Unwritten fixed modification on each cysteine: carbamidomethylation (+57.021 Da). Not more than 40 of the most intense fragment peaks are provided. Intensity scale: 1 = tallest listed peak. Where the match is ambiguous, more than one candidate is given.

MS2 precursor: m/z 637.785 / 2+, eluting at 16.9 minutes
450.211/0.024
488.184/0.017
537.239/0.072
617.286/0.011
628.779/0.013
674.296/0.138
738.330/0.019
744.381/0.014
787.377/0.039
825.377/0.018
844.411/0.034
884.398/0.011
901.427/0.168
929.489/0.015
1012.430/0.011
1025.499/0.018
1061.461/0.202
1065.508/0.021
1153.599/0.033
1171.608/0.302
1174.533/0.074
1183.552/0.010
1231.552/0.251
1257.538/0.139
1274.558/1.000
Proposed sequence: GCAQALHSM[Oxidation]GAR
How sure: 0.90
Modified residues: oxidation on M9
Formula: C49H83N19O17S2
Monoisotopic mass: 1273.5656 Da
Intensity explained: 50%
Protein: Adenosylhomocysteinase (PDIGIT_LOCUS579, A0A9W4XDB4)
Location: 284-295
Species: Periconia digitata
Neutral mass: 1273.555 Da
Fragment annotation:
1274.558	precursor
674.296	y6
537.239	y5
787.377	y7
450.211	y4
738.330	b7
825.377	b8
488.184	b5
628.779	precursor-H2O++

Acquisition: This one is from Periconia digitata. Sample details: strain: Y3 (CNCM I-4278); material: mycelium. The enzyme used for digestion was trypsin. The data come from timsTOF Pro.